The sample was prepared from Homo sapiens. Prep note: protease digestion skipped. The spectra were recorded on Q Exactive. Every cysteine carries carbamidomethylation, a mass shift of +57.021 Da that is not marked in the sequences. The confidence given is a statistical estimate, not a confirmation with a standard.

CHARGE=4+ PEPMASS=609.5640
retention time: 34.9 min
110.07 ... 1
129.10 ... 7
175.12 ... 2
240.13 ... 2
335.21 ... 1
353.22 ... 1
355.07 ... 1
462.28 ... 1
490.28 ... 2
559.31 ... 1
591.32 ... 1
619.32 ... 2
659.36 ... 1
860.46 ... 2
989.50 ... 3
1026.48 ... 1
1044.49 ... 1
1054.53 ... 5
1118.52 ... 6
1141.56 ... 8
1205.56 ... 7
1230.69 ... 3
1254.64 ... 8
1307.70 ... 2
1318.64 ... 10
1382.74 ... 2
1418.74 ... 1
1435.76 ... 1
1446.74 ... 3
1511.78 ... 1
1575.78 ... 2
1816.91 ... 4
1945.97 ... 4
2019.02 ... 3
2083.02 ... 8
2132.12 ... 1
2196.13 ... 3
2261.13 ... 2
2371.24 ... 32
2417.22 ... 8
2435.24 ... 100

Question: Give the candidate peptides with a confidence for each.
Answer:
1. [Gln->pyro-Glu]-QKLHELQEKLSPLGEEM[Oxidation]RDR 99%

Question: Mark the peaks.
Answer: 175.12 [y1] | 1118.52 [y9] | 1205.56 [y10] | 1318.64 [y11] | 1446.74 [y12] | 1575.78 [y13] | 1816.91 [y15] | 1945.97 [y16] | 2083.02 [y17] | 2196.13 [y18] | 240.13 [b2] | 353.22 [b3] | 490.28 [b4] | 619.32 [b5] | 860.46 [b7] | 989.50 [b8] | 559.31 [b9^2] | 1230.69 [b10] | 659.36 [b11^2] | 2261.13 [b19] | 1054.53 [y9-CH4SO] | 1141.56 [y10-CH4SO] | 1254.64 [y11-CH4SO] | 1382.74 [y12-CH4SO] | 1511.78 [y13-CH4SO] | 2019.02 [y17-CH4SO] | 2132.12 [y18-CH4SO] | 335.21 [b3-H2O] | 462.28 [a4] | 2435.24 [precursor] | 110.07 [immonium H]

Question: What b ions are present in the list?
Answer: b2, b3, b4, b5, b7, b8, b9, b10, b11 and b19.

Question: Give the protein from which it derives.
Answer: Apolipoprotein A-I (APOA1, P02647), residues 156 to 175.

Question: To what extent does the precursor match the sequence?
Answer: By calculation the m/z is 609.5641, which means an error of -0.2 ppm.